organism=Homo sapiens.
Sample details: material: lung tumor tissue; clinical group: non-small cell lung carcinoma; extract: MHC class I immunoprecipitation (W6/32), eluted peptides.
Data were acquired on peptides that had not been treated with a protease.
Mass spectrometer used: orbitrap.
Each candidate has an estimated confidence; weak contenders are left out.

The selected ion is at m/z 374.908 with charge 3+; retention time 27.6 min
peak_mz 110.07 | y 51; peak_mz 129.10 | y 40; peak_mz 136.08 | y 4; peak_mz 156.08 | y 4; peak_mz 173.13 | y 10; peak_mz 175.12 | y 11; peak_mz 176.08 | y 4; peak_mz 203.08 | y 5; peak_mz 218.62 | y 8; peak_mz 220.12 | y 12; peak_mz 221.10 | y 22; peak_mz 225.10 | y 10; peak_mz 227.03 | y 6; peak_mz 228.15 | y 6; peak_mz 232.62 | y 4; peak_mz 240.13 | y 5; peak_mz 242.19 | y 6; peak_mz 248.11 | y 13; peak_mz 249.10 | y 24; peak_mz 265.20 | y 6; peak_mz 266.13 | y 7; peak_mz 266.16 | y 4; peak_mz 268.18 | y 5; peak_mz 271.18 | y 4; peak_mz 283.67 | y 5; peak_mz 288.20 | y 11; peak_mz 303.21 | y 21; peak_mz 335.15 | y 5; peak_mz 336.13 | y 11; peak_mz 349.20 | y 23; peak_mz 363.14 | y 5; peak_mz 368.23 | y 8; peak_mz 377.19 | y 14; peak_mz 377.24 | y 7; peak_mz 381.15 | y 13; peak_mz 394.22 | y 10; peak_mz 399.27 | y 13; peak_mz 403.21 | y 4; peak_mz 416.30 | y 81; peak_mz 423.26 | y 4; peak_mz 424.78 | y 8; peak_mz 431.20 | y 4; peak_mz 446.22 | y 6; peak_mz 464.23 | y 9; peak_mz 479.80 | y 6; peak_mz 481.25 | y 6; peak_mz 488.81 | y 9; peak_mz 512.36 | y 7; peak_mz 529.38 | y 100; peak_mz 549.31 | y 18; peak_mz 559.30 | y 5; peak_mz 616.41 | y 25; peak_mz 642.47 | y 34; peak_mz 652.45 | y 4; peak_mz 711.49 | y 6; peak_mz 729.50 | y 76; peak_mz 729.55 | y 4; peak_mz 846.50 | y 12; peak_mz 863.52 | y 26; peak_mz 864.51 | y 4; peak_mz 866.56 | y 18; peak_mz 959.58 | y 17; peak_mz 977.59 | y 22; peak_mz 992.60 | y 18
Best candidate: KQHSLLKRL
Reliability: 0.99
Formula: C50H91N17O12; Calculated monoisotopic mass: 1121.7033 Da; Intensity explained: 55%; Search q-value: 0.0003; Protein: Small ribosomal subunit protein uS19 (RPS15, P62841); Location: 52-60; Species: Homo sapiens; Neutral mass: 1121.702 Da
Explained peaks:
  529.38 y4
  416.30 y3
  729.50 y6
  110.07 immonium H
  642.47 y5
  977.59 y8-NH3
  866.56 y7
  377.19 b3-NH3
  399.27 y3-NH3
  288.20 y2
  394.22 b3
  225.10 internal HS
  464.23 b4-NH3
  488.81 y8-H2O^2
  424.78 y7-H2O^2
  266.13 internal QH
  512.36 y4-NH3
  265.20 y4^2
  481.25 b4
  242.19 internal LK
  711.49 y6-H2O
  240.13 b2-NH3
  232.62 b4-NH3^2
  271.18 y2-NH3